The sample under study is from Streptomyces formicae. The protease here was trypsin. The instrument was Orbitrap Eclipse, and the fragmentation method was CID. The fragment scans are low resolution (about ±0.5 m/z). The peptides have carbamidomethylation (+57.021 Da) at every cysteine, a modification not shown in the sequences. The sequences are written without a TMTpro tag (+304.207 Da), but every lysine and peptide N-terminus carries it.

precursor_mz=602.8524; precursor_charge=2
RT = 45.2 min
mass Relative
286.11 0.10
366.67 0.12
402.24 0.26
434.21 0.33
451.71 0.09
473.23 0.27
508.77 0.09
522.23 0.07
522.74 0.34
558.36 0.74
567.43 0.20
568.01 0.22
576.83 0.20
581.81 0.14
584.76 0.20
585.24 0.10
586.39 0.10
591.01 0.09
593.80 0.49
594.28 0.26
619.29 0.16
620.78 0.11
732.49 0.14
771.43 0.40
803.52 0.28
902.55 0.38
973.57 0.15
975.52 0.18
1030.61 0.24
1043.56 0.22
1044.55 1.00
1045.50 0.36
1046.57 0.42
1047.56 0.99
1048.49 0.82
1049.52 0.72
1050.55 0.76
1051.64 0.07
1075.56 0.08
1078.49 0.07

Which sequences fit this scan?
EGQIAVAGR
Chance of being right: 0.99
Competing matches: n/a

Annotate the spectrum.
593.80: precursor-H2O++; 771.43: y(8); 902.55: b(6); 434.21: b(1); 803.52: b(5); 473.23: y(5) or b(2)-H2O; 402.24: y(4); 1030.61: b(8); 619.29: b(3); 973.57: b(7); 732.49: b(4); 586.39: y(6); 286.11: y(3)-NH3

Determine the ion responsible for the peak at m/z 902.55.
The m/z 902.55 peak is b(6), meaning the first 6 residues (EGQIAV), charge 1+.

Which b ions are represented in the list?
b1, b3, b4, b5, b6, b7 and b8.